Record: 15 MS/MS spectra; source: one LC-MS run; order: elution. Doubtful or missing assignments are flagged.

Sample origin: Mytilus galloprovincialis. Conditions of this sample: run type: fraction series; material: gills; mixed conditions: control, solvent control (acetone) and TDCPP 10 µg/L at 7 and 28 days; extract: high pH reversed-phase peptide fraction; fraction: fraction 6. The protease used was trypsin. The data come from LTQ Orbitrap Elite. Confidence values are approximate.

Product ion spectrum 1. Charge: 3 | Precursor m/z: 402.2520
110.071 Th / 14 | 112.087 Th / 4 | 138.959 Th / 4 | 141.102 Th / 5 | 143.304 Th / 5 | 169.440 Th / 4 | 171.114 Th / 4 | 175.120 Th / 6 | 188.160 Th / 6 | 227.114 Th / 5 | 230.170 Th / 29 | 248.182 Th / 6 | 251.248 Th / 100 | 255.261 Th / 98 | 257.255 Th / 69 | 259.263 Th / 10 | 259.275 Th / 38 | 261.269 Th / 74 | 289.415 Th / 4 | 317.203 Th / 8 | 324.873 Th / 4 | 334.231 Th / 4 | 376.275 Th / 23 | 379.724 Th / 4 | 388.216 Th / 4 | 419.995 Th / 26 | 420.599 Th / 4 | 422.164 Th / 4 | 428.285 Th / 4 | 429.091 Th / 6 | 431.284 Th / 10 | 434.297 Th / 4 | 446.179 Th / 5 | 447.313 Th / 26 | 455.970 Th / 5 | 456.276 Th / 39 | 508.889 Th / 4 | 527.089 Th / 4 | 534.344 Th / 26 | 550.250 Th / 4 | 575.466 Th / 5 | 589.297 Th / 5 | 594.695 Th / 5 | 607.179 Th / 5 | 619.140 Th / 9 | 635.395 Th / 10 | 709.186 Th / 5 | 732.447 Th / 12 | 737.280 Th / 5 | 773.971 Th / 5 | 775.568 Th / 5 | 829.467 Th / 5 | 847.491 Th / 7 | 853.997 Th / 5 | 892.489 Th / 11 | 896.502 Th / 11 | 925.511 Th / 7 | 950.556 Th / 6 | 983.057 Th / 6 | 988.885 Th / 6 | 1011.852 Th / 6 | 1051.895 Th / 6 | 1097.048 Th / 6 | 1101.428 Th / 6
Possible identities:
1. [+229.1629]-SRTPSAK[+229.1629] | medium, 70%
Assigned peaks:
ion	m/z
b2-NH3	456.276
cleaved tag	230.170
y3	534.344
y2	447.313
y1	376.275
y5	732.447
b1	317.203
b6	829.467
imm(R-NH3)	112.087
b5 2+	379.724

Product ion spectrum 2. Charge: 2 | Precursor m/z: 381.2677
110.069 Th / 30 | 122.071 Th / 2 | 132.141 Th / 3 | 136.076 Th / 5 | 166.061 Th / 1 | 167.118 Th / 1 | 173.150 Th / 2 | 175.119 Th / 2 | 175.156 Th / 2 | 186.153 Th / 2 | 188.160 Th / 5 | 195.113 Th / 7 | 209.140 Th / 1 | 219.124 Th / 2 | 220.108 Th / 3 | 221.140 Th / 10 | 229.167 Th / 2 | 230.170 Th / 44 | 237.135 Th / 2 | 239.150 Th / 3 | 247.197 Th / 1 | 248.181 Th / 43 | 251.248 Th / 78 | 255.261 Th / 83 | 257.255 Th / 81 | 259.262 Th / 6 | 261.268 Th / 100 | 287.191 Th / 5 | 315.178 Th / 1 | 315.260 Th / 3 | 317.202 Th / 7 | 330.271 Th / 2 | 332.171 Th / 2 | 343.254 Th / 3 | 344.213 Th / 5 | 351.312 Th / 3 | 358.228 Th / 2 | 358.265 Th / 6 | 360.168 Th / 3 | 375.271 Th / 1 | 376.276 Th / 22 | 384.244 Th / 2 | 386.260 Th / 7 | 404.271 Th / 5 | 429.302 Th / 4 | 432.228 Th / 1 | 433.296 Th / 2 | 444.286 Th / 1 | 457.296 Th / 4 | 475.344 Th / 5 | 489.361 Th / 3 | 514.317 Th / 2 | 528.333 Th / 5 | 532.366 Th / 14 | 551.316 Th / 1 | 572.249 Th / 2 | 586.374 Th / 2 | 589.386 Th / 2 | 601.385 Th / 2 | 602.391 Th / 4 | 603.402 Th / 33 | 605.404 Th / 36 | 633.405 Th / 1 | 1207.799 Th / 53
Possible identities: unassigned

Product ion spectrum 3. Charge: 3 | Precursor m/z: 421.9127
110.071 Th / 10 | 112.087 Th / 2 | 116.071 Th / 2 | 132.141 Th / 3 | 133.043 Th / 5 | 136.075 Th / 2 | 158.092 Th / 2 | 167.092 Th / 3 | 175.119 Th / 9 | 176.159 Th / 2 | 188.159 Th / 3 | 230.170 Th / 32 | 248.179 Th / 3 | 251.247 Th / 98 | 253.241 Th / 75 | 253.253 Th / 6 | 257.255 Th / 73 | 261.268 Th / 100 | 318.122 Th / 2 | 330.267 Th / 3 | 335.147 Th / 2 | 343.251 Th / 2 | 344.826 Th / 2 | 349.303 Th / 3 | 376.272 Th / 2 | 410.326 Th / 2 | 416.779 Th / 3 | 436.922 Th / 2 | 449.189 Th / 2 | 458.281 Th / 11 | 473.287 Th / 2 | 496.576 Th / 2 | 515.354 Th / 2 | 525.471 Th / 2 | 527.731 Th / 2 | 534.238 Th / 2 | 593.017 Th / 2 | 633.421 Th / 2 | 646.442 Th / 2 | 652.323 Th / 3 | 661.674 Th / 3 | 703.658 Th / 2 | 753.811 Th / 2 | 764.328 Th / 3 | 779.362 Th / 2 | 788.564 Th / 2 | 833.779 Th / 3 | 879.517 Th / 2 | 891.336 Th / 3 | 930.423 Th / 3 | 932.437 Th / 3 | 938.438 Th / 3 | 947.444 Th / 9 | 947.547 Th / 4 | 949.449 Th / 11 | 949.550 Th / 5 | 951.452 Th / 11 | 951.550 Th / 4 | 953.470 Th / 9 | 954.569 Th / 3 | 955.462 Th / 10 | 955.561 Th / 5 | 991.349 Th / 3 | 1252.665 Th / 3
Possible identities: unassigned

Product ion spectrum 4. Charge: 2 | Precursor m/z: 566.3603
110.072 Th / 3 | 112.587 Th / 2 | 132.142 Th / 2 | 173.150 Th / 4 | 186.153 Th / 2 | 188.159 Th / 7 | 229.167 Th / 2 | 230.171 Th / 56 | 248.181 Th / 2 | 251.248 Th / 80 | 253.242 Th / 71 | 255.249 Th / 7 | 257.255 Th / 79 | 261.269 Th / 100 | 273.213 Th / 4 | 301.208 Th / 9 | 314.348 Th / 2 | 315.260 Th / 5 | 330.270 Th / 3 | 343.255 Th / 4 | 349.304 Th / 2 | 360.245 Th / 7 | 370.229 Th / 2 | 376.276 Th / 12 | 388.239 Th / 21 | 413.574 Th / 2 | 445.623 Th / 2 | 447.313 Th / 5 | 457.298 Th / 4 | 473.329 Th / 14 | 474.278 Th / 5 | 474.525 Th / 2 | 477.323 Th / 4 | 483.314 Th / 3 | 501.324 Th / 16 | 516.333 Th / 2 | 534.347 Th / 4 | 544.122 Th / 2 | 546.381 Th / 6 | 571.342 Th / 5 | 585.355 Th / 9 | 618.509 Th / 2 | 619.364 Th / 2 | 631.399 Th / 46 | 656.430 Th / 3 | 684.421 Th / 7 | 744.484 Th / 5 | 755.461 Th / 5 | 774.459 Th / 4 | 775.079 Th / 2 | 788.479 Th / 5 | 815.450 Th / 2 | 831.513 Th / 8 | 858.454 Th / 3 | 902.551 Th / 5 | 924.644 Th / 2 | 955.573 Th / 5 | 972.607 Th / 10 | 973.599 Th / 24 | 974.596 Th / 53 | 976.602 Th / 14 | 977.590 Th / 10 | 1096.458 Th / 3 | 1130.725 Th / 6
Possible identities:
1. [+229.1629]-ASLPGTK[+229.1629] | fairly high, 90%
Bonds covered: 6 of 6 | Order not shown by the fragments: none
Assigned peaks:
ion	m/z
cleaved tag	230.171
y4	631.399
b2	388.239
b3	501.324
a3	473.329
y1	376.276
b1	301.208
y6	831.513
a2	360.245
y5	744.484
a1	273.213
y2	477.323
y3	534.347
b3-H2O	483.314
y3-H2O	516.333
b2-H2O	370.229

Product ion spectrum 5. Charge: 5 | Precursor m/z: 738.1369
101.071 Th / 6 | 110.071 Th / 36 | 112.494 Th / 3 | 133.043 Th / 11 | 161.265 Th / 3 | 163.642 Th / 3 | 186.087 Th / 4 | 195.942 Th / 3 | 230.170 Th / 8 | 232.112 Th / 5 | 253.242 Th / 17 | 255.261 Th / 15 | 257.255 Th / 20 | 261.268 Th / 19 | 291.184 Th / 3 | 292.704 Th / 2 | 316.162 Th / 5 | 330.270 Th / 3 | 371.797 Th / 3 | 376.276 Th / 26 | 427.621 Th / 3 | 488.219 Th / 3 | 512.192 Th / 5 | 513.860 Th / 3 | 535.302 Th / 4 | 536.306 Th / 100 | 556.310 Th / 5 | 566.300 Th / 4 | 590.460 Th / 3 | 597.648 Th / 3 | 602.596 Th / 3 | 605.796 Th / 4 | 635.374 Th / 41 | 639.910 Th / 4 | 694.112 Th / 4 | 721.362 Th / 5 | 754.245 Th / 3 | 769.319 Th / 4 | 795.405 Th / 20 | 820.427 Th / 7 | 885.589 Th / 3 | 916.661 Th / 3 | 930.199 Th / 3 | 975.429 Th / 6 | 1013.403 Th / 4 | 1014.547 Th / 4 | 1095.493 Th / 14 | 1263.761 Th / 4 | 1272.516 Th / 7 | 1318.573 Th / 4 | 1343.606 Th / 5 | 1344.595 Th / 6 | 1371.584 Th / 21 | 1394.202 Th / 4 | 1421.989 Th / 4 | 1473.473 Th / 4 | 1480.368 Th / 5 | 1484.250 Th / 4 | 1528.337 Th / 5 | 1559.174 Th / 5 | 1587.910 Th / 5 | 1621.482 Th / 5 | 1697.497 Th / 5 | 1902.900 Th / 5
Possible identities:
1. [+229.1629]-GC[+57.0215]RPC[+57.0215]DC[+57.0215]HVPGTASGLHVC[+57.0215]DPGSGQC[+57.0215]VC[+57.0215]K[+229.1629] | fairly high, 90%
Bonds covered: 8 of 28 | Order not shown by the fragments: G1-D6, C7-H8, P10-S14, G15-Q25
Assigned peaks:
ion	m/z
y2	536.306
y3	635.374
imm(H)	110.071
y1	376.276
b9	1371.584
y4	795.405
imm(C(cam))	133.043
cleaved tag	230.170
b8	1272.516
imm(Q)	101.071
b6	975.429
y15	1902.900
int DC[+57.0215]HV	512.192
int GQ	186.087
b6 2+	488.219

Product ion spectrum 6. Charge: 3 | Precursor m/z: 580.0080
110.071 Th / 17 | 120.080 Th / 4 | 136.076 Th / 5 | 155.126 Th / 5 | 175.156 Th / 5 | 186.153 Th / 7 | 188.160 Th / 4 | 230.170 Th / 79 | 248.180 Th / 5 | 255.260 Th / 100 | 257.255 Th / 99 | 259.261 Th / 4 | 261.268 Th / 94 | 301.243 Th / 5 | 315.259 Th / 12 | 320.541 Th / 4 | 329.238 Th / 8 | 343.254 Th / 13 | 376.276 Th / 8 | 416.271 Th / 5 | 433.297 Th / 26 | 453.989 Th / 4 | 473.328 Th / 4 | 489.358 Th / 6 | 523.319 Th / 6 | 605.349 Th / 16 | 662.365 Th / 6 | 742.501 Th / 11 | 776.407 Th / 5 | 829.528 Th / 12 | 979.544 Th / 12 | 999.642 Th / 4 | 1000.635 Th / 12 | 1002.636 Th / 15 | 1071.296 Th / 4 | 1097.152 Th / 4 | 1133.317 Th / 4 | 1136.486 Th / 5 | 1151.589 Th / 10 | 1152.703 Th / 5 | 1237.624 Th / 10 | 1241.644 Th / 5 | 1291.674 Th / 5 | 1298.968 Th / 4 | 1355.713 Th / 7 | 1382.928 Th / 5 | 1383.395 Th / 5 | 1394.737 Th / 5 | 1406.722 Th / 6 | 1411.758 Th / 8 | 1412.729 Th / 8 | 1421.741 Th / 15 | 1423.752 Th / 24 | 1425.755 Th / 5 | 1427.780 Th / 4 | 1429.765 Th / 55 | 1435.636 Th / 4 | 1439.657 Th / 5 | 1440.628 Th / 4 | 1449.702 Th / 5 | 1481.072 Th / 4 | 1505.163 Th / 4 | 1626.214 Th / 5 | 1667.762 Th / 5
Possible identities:
1. [+229.1629]-IFDK[+229.1629]NNDGK[+229.1629] | fairly high, 85%
Bonds covered: 6 of 8 | Order not shown by the fragments: F2-D3, N6-D7
Assigned peaks:
ion	m/z
cleaved tag	230.170
y2	433.297
b3	605.349
b1	343.254
a1	315.259
y1	376.276
y4	662.365
y5	776.407
y2-NH3	416.271
imm(F)	120.080

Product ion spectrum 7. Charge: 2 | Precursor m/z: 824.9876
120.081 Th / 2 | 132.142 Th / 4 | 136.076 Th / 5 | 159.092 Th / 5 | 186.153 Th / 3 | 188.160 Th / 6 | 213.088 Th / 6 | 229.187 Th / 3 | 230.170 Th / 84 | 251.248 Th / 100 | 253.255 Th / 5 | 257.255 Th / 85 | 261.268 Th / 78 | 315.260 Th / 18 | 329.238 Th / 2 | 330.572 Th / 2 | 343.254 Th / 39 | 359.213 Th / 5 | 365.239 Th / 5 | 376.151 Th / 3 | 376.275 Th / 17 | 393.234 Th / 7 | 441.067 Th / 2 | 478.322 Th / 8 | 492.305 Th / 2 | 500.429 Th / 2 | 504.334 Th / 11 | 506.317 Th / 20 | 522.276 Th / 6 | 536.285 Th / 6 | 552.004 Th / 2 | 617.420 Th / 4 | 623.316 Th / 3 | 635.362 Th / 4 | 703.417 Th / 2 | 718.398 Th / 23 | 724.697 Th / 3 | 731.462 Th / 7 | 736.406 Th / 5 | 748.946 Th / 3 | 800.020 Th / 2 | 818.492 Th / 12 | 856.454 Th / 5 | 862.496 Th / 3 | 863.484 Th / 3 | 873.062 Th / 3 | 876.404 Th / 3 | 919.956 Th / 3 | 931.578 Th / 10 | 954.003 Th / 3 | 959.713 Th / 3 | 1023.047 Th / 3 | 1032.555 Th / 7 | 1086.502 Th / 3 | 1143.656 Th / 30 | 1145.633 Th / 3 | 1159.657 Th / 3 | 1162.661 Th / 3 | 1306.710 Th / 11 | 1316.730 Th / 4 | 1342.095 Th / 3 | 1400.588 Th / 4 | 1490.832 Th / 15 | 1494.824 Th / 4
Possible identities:
1. [+229.1629]-LYPDLSNLQK[+229.1629] | high, 99%
Bonds covered: 8 of 9 | Order not shown by the fragments: P3-D4
Assigned peaks:
ion	m/z
cleaved tag	230.170
b1	343.254
y8	1143.656
b4	718.398
b2	506.317
a1	315.260
y1	376.275
y5	818.492
y9	1306.710
y2	504.334
y6	931.578
a2	478.322
y4	731.462
b7	1032.555
imm(Y)	136.076
y3	617.420
b8	1145.633
int YPD	376.151

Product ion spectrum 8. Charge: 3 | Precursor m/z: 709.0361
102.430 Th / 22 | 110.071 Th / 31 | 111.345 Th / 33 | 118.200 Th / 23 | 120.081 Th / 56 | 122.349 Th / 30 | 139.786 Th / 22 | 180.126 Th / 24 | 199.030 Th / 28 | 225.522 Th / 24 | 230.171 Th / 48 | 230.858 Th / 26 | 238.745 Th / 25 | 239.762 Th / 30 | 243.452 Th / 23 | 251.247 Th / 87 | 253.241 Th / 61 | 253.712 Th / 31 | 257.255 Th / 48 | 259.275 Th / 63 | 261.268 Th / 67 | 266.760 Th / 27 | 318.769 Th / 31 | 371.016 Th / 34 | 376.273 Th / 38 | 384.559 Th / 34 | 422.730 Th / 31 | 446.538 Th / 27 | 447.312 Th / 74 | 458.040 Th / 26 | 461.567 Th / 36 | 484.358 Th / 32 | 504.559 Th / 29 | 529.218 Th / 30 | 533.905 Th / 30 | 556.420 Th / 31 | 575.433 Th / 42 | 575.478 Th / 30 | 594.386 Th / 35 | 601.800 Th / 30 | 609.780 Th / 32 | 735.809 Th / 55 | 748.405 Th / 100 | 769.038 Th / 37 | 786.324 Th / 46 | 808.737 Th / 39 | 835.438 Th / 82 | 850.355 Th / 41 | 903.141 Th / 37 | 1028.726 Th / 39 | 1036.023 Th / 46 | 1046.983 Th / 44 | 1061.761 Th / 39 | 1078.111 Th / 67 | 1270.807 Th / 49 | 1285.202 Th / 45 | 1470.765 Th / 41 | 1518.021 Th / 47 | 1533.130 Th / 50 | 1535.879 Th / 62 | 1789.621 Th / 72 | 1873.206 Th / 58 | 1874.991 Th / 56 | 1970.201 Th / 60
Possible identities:
1. [+229.1629]-EFLESVSFSEM[+15.9949]FAK[+229.1629] | fairly high, 90%
Bonds covered: 5 of 13 | Order not shown by the fragments: E1-E4, V6-M11
Assigned peaks:
ion	m/z
b4	748.405
b5	835.438
y2	447.312
imm(F)	120.081
cleaved tag	230.171
y1	376.273
y3	594.386
y1-NH3 2+	180.126

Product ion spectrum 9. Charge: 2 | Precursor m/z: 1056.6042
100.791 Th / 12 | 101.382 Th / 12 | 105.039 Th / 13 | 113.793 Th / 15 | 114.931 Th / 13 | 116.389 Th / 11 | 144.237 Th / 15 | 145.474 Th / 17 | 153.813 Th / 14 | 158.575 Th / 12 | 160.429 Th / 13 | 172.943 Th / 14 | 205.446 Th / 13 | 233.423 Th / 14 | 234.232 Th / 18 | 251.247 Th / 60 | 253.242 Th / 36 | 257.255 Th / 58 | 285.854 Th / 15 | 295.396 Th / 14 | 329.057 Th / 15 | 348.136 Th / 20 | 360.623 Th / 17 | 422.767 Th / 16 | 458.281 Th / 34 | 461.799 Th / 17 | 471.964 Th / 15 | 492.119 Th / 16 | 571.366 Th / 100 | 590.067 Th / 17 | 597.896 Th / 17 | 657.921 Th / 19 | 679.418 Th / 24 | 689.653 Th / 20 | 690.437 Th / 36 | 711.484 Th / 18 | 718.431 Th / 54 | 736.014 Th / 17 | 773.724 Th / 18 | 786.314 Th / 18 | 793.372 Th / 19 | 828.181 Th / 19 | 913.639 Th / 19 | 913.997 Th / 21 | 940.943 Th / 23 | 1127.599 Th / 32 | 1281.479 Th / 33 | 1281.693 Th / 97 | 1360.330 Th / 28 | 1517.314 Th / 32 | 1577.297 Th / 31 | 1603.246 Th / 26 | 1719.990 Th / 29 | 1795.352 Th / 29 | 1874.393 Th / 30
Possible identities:
1. [+229.1629]-DLLFIPGGYLDTTTK[+229.1629] | low, 60%
Assigned peaks:
ion	m/z
b3	571.366
y10	1281.693
b4	718.431
a4	690.437
b2	458.281
y8	1127.599
y4	679.418

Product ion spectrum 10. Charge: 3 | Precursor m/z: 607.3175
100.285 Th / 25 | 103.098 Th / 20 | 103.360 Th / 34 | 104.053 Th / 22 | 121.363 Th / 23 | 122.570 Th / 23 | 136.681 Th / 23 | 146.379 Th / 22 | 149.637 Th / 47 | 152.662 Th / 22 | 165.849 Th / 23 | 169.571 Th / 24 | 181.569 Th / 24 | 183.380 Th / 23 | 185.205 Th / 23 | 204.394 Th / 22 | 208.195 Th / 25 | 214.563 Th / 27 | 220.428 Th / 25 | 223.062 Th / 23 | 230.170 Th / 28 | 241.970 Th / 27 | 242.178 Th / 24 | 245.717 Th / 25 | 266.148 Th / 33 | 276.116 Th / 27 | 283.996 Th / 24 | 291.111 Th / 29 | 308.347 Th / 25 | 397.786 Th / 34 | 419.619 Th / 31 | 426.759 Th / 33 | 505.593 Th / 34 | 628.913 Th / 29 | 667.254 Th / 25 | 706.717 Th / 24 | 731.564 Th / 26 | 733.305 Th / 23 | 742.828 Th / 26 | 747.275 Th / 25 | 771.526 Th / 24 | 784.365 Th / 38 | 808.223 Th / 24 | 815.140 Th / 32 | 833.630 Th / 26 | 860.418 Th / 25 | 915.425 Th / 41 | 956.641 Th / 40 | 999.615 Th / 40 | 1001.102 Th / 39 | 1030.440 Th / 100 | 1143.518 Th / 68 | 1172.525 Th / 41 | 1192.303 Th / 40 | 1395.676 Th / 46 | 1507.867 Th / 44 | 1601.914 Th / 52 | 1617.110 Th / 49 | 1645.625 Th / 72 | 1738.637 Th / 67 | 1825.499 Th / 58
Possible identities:
1. [+229.1629]-YDEFMDLMGLK[+229.1629] | very low, 35%
Assigned peaks:
ion	m/z
b6	1030.440
b7	1143.518
b5	915.425
b4	784.365
cleaved tag	230.170
imm(M)	104.053

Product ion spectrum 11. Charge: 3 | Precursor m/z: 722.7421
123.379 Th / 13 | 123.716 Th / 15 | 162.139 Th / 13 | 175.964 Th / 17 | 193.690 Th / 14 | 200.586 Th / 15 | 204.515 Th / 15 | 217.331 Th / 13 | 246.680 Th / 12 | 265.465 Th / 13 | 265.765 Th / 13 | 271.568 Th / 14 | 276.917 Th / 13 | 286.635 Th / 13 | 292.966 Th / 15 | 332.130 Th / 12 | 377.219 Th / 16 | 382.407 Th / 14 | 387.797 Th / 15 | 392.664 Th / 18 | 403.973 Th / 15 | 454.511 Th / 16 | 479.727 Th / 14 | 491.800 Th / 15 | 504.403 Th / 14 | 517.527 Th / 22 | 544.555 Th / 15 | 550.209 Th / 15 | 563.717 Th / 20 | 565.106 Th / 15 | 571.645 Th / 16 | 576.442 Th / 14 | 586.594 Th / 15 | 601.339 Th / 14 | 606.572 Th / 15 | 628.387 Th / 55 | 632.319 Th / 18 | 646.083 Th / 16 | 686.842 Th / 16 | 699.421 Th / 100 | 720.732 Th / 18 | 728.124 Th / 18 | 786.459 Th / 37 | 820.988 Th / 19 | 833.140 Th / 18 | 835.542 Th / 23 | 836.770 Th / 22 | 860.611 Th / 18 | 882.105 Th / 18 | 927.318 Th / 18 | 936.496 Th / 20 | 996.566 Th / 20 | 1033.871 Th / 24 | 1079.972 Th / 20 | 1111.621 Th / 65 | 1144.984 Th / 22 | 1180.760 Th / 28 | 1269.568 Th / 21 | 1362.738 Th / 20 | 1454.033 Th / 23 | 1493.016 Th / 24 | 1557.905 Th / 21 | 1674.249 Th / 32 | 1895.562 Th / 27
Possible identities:
1. [+229.1629]-GVLEAIQDPLDLFTHLR | medium, 65%
Assigned peaks:
ion	m/z
b5	699.421
y9	1111.621
b4	628.387
y6	786.459
b11-H2O	1362.738

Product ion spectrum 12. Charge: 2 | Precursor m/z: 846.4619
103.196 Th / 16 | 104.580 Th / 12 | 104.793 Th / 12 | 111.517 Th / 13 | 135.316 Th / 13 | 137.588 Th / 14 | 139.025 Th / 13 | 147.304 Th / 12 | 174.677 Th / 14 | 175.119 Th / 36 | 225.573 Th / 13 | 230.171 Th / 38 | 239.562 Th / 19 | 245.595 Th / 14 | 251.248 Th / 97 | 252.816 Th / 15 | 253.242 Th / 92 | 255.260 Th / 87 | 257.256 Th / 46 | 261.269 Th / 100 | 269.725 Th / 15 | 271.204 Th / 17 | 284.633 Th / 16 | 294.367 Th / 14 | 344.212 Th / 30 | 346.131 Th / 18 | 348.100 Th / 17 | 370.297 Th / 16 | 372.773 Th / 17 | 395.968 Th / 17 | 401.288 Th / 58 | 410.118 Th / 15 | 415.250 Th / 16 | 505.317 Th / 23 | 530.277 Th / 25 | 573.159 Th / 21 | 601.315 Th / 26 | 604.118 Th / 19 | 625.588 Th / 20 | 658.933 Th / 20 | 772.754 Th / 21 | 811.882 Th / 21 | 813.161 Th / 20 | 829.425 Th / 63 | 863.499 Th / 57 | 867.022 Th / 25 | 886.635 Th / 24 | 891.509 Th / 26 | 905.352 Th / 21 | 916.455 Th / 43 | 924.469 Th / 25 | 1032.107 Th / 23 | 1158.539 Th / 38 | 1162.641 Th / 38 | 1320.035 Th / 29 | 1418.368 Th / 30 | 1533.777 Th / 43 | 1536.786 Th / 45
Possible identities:
1. [+229.1629]-NADALDSLFDLIR | high, 99%
Bonds covered: 8 of 12 | Order not shown by the fragments: L5-D6, L8-D10
Assigned peaks:
ion	m/z
b6	829.425
y3	401.288
y7	863.499
b7	916.455
y10	1162.641
cleaved tag	230.171
y1	175.119
b1	344.212
b4	601.315
b3	530.277
b2	415.250

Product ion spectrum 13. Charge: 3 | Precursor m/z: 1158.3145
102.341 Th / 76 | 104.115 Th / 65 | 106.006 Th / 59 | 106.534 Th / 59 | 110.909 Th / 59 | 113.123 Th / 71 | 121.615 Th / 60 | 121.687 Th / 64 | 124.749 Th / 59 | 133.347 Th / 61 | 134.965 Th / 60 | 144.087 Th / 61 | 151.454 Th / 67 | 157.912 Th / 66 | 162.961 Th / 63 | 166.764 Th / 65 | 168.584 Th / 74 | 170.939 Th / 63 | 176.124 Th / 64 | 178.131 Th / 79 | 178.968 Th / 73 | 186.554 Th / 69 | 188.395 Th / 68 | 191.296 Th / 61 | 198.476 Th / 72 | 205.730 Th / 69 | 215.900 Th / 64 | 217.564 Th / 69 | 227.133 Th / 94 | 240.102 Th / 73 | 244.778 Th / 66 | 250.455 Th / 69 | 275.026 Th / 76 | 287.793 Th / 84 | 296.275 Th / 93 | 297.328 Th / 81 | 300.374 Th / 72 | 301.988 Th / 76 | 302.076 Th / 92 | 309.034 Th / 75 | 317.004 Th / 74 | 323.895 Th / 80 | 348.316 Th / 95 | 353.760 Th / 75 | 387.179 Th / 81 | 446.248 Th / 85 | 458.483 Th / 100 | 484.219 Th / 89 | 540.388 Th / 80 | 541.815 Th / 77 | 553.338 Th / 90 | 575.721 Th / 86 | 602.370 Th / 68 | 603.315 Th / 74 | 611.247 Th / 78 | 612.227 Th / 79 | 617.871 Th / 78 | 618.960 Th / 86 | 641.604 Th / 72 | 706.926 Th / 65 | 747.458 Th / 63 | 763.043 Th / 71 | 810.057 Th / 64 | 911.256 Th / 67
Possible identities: no confident match

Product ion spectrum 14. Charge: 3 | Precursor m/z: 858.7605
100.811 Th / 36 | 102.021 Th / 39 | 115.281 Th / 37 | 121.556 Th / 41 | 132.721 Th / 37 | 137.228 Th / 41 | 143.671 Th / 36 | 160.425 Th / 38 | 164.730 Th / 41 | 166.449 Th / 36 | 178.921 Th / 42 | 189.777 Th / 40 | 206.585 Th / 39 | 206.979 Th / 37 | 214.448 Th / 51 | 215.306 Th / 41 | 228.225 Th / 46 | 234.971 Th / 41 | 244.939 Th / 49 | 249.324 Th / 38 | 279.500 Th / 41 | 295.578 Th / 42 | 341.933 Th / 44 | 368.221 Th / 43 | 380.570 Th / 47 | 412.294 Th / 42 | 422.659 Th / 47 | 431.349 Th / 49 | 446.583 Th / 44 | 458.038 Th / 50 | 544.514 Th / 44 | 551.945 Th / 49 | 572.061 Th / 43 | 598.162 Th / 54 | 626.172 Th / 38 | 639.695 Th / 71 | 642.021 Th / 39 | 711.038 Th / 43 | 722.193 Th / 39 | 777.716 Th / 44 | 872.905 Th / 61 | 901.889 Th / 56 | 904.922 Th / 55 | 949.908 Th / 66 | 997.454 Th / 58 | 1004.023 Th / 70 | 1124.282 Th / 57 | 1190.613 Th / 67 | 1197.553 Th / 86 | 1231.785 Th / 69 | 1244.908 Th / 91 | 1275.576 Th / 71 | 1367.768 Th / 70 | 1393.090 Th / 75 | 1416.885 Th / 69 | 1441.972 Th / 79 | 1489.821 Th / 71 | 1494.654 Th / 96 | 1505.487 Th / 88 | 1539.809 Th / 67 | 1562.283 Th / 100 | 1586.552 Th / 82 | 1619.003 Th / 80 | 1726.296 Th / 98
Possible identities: no reliable match

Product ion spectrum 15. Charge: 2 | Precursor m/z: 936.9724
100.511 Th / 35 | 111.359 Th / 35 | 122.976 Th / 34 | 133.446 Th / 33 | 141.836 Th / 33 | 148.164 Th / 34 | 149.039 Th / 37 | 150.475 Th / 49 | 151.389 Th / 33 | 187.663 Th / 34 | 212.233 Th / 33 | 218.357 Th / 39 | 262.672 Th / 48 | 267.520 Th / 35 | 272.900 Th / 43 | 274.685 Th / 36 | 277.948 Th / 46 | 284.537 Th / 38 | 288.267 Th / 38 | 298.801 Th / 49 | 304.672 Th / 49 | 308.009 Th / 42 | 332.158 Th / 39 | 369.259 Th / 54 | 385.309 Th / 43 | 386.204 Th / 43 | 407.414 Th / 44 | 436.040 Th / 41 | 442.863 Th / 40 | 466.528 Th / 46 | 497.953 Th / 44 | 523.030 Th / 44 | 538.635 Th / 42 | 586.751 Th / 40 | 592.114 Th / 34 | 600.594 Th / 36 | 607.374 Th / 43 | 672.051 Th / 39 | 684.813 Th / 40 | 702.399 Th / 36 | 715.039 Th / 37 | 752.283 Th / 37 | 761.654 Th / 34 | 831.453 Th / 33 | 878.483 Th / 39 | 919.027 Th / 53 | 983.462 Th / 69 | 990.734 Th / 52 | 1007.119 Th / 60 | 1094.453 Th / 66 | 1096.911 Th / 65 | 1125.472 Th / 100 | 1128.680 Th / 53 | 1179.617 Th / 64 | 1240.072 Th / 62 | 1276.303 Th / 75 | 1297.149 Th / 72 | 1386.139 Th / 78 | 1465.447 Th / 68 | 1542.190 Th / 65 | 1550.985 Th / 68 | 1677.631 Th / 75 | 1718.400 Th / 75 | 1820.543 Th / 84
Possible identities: not identified